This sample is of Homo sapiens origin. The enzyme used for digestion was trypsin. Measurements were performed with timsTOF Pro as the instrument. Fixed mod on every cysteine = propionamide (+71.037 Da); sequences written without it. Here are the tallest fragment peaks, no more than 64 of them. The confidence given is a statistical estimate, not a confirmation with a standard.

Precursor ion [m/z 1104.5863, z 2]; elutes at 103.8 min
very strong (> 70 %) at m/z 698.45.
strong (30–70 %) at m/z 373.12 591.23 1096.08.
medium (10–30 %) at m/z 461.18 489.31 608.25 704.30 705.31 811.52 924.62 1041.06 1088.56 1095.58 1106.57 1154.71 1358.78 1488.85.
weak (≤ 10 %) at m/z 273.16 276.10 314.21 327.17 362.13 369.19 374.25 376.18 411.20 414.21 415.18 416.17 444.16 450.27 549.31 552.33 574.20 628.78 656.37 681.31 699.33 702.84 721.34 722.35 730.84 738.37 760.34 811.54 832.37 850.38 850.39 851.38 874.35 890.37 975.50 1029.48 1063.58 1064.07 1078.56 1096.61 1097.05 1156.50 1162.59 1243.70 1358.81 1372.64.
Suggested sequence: QM[+15.9949]NAFLEGFTELLPIDLIK
Chance of being right: 0.99
Runners-up: none in contention
Molecular formula: C102H162N22O30S
Precursor error: +1.5 ppm
Explained intensity: 54%
Bonds covered: 9 of 18
Source protein: E3 ubiquitin-protein ligase NEDD4-like (NEDD4L, Q96PU5)
Position in protein: 823-841
Species: Homo sapiens
Order not shown by the fragments: Q1-M2, N3-A4, G8-F9, T10-E11, P14-K19
Assigned peaks: 276.10: b2, 373.12: b3-NH3, 444.16: b4-NH3, 461.18: b4, 591.23: b5-NH3, 608.25: b5, 698.45: y6, 704.30: b6-NH3, 721.34: b6, 811.52: y7, 832.37: b7-H2O, 850.38: b7, 890.37: b8-NH3, 924.62: y8, 1095.58: prec-H2O++, 1096.08: prec-NH3++, 1154.71: y10, 1358.78: y12